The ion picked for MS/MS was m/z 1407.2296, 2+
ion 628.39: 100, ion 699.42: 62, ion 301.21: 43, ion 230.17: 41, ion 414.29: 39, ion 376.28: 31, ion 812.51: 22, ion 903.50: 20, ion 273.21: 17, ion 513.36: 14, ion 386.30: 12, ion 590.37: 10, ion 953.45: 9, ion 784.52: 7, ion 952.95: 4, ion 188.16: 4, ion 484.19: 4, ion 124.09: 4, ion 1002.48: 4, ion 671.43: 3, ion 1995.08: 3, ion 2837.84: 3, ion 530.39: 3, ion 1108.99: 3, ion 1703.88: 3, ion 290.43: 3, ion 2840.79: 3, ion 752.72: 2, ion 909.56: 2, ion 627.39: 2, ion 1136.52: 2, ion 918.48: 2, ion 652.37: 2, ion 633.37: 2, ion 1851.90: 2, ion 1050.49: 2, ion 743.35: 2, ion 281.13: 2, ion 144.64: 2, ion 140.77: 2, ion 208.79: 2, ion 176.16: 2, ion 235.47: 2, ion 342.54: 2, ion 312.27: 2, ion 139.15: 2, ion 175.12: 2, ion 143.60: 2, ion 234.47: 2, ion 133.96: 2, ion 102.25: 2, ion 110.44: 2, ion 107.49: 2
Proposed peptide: (tmt)-AIVDALPPPC(cam)ESAC(cam)SLPTDVDK(tmt) 0.90
Calculated monoisotopic mass: 2812.4393 Da | Precursor error: +1.9 ppm | Matched intensity: 83% | Bonds covered: 10 of 21 | From protein: Inorganic pyrophosphatase (Ppa1, Q9D819) | Neutral mass: 2812.445 Da | Order not shown by the fragments: P8-L16, P17-D19, V20-D21
Peaks accounted for:
ion 628.39: 100 = b4, ion 699.42: 62 = b5, ion 301.21: 43 = b1, ion 230.17: 41 = intact tag, ion 414.29: 39 = b2, ion 376.28: 31 = y1, ion 812.51: 22 = b6, ion 903.50: 20 = y6, ion 273.21: 17 = a1, ion 513.36: 14 = b3, ion 386.30: 12 = a2, ion 590.37: 10 = y3, ion 953.45: 9 = ?, ion 784.52: 7 = a6, ion 952.95: 4 = y15²⁺, ion 188.16: 4 = ?, ion 484.19: 4 = PPC(cam)E internal, ion 124.09: 4 = ?, ion 1002.48: 4 = ?, ion 671.43: 3 = a5, ion 1995.08: 3 = ?, ion 2837.84: 3 = ?, ion 530.39: 3 = ?, ion 1108.99: 3 = ?, ion 1703.88: 3 = ?, ion 290.43: 3 = ?, ion 2840.79: 3 = ?, ion 752.72: 2 = ?, ion 909.56: 2 = b7, ion 627.39: 2 = ?, ion 1136.52: 2 = ?, ion 918.48: 2 = ?, ion 652.37: 2 = ?, ion 633.37: 2 = ?, ion 1851.90: 2 = ?, ion 1050.49: 2 = ?, ion 743.35: 2 = ?, ion 281.13: 2 = ?, ion 144.64: 2 = ?, ion 140.77: 2 = ?, ion 208.79: 2 = ?, ion 176.16: 2 = ?, ion 235.47: 2 = ?, ion 342.54: 2 = ?, ion 312.27: 2 = ?, ion 139.15: 2 = ?, ion 175.12: 2 = ?, ion 143.60: 2 = ?, ion 234.47: 2 = ?, ion 133.96: 2 = ?, ion 102.25: 2 = ?, ion 110.44: 2 = ?, ion 107.49: 2 = ?

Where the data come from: The analysed material came from Mus musculus. Sample conditions: strain: C57BL/6 background; material: tibialis anterior muscle; health: mixed: healthy and Duchenne muscular dystrophy models; multiplexed genotypes: wild type, mdx, mdx52 (3 mice each); fraction: IEF fraction 09. Proteins were cut into peptides with trypsin. These are HCD spectra acquired on Q Exactive.